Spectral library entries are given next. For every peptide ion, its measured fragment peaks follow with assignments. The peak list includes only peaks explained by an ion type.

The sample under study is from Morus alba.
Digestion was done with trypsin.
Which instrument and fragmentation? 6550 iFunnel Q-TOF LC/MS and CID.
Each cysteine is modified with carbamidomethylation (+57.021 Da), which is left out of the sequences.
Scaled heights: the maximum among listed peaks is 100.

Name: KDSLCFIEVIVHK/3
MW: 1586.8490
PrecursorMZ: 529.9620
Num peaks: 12
72.078 14 immonium V
86.096 100 immonium L/I
110.069 19 immonium H
120.079 33 immonium F
129.101 20 y1-H2O
130.085 10 y1-NH3
147.112 18 y1
284.174 10 y2
496.320 16 y4
595.386 10 y5
724.441 11 y6
751.349 19 b6
Match confidence: strong, 90%